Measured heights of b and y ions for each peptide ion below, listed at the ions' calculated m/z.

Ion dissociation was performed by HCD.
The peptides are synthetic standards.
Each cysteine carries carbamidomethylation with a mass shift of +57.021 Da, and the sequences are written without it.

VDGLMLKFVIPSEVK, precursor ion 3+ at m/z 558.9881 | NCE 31
[147.113,5.0] "y1"
[215.103,14.0] "b2"
[246.181,11.0] "y2"
[272.124,6.0] "b3"
[280.158,14.0] "y5^2"
[375.224,2.0] "y3"
[385.208,5.0] "b4"
[462.256,6.0] "y4"
[516.249,2.0] "b5"
[523.816,6.0] "y9^2"
[559.309,100.0] "y5"
[580.358,3.0] "y10^2"
[629.333,3.0] "b6"
[645.878,7.0] "y11^2"
[672.393,14.0] "y6"
[702.420,2.0] "y12^2"
[730.931,27.0] "y13^2"
[757.428,4.0] "b7"
[771.461,9.0] "y7"
[788.444,40.0] "y14^2"
[904.496,16.0] "b8"
[918.529,19.0] "y8"
[1003.565,17.0] "b9"
[1046.625,8.0] "y9"
[1116.649,2.0] "b10"
[1159.708,3.0] "y10"

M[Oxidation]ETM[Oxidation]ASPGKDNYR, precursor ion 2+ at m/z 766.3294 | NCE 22
[277.085,13.0] "b2"
[378.133,13.0] "b3"
[452.225,43.0] "y3"
[525.168,13.0] "b4"
[567.252,17.0] "y4"
[596.205,21.0] "b5"
[628.290,72.0] "y11^2"
[683.237,49.0] "b6"
[849.421,100.0] "y7"
[936.453,35.0] "y8"
[1007.490,22.0] "y9"
[1080.434,22.0] "b10"
[1154.526,11.0] "y10"
[1255.574,16.0] "y11"

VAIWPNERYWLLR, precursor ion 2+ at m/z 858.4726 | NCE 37
[171.113,62.1] "b2"
[175.119,100.0] "y1"
[284.197,34.7] "b3"
[288.203,11.6] "y2"
[401.287,7.4] "y3"
[453.769,12.6] "y6^2"
[470.276,12.6] "b4"
[587.366,10.5] "y4"
[623.838,22.1] "y9^2"
[716.878,20.0] "y10^2"
[750.430,23.2] "y5"
[773.420,10.5] "y11^2"
[808.938,7.4] "y12^2"
[906.531,6.3] "y6"
[966.516,5.3] "b8"
[1129.579,5.3] "b9"
[1246.669,17.9] "y9"
[1428.742,5.3] "b11"
[1541.826,11.6] "b12"

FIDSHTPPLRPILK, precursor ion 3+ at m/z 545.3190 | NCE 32
[147.113,24.4] "y1"
[187.144,1.1] "y3^2"
[260.197,6.7] "y2"
[261.160,17.8] "b2"
[300.642,2.2] "b5^2"
[376.187,7.8] "b3"
[418.789,5.6] "y7^2"
[467.316,30.0] "y8^2"
[470.334,4.4] "y4"
[517.840,11.1] "y9^2"
[582.812,3.3] "b10^2"
[586.369,7.8] "y10^2"
[600.278,4.4] "b5"
[626.435,2.2] "y5"
[629.885,12.2] "y11^2"
[631.338,3.3] "b11^2"
[687.399,63.3] "y12^2"
[687.880,62.2] "b12^2"
[701.325,11.1] "b6"
[739.519,1.1] "y6"
[743.941,13.3] "y13^2"
[744.422,25.6] "b13^2"
[836.572,16.7] "y7"
[933.624,100.0] "y8"
[1034.672,16.7] "y9"

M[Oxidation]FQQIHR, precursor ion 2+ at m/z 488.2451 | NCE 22
[175.119,68.0] "y1"
[295.111,39.0] "b2"
[312.178,92.0] "y2"
[341.193,12.0] "y5^2"
[414.727,6.0] "y6^2"
[423.170,35.0] "b3"
[425.262,40.0] "y3"
[551.228,28.0] "b4"
[553.320,60.0] "y4"
[664.312,39.0] "b5"
[681.379,100.0] "y5"
[801.371,49.0] "b6"
[828.448,17.0] "y6"

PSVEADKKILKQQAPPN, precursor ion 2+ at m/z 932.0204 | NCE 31
[185.092,3.0] "b2"
[230.114,14.0] "y2"
[284.160,2.0] "b3"
[327.166,100.0] "y3"
[398.203,6.0] "y4"
[413.203,5.0] "b4"
[484.240,3.0] "b5"
[599.267,8.0] "b6"
[654.321,2.0] "y6"
[725.922,2.0] "y13^2"
[727.362,5.0] "b7"
[733.422,2.0] "b13^2"
[768.941,10.0] "b14^2"
[782.416,4.0] "y7"
[817.467,8.0] "b15^2"
[855.457,6.0] "b8"
[865.994,2.0] "b16^2"
[883.494,2.0] "y16^2"
[895.500,2.0] "y8"
[968.541,5.0] "b9"
[1081.625,6.0] "b10"
[1136.679,2.0] "y10"
[1264.774,2.0] "y11"
[1337.779,2.0] "b12"
[1465.837,3.0] "b13"
[1536.874,16.0] "b14"

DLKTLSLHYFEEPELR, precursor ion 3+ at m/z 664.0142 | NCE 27
[175.119,8.0] "y1"
[229.118,11.0] "b2"
[257.653,3.0] "y4^2"
[288.203,30.0] "y2"
[357.213,5.0] "b3"
[454.764,58.0] "b8^2"
[458.261,8.0] "b4"
[514.298,30.0] "y4"
[536.295,35.0] "b9^2"
[541.761,5.0] "y8^2"
[571.345,3.0] "b5"
[609.830,11.0] "b10^2"
[610.291,23.0] "y9^2"
[643.341,17.0] "y5"
[666.833,6.0] "y10^2"
[674.351,11.0] "b11^2"
[710.349,16.0] "y11^2"
[738.872,12.0] "b12^2"
[766.891,26.0] "y12^2"
[771.461,15.0] "b7"
[772.384,31.0] "y6"
[817.415,100.0] "y13^2"
[851.920,11.0] "b14^2"
[881.462,41.0] "y14^2"
[908.520,8.0] "b8"
[919.452,42.0] "y7"
[1082.515,36.0] "y8"
[1219.574,3.0] "y9"

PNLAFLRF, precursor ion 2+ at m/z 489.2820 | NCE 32
[166.086,1.0] "y1"
[212.103,90.0] "b2"
[322.187,8.0] "y2"
[325.187,21.0] "b3"
[396.224,5.0] "b4"
[406.742,4.0] "b7^2"
[435.271,22.0] "y3"
[543.293,1.0] "b5"
[582.340,68.0] "y4"
[653.377,88.0] "y5"
[766.461,84.0] "y6"
[880.504,100.0] "y7"